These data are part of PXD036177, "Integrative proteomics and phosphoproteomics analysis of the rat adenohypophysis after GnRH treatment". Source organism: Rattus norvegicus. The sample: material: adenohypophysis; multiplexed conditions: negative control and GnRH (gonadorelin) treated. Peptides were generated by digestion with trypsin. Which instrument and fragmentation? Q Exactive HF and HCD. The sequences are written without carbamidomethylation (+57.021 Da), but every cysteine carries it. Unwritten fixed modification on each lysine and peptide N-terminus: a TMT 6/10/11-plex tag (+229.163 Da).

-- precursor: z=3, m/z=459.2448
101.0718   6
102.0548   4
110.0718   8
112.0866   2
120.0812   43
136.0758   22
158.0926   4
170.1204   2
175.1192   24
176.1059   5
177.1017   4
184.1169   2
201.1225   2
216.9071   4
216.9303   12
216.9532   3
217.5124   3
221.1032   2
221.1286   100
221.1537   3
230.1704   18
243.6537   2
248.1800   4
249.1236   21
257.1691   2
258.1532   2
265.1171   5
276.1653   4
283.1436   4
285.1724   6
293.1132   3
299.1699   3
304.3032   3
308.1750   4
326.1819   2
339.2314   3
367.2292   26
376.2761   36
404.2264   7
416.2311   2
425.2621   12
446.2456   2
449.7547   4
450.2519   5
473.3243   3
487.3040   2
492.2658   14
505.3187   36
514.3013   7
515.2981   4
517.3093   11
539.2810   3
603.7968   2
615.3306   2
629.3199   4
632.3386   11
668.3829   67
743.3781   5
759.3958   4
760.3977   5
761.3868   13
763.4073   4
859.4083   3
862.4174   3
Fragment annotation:
mz,ion
175.1192,y1 +R
276.1653,y2 +T
404.2264,y3 +Q
517.3093,y4 +I
632.3386,y5 +D
761.3868,y6 +E
862.4174,y7 +T
367.2292,b1 +H
184.1169,b1^2+
514.3013,b2 +F
308.1750,b3^2+ +T
859.4083,b5 +ED
158.0926,y1-NH3
258.1532,y2-H2O
743.3781,y6-H2O
299.1699,b3-H2O^2+
339.2314,a1
101.0718,immonium Q
102.0548,immonium E
110.0718,immonium H
112.0866,immonium R-NH3
120.0812,immonium F
230.1704,whole tag
Candidate sequences:
1. HFTEDIQTR, probability 99%
PTMs: only the fixed ones | Molecular formula: C57[13C]4H95N16[15N]O19 | Calculated mass: 1374.7095 Da | Explained intensity: 34% | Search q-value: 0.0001 | Observed mass: 1374.713 Da | Residues the ladder does not order: none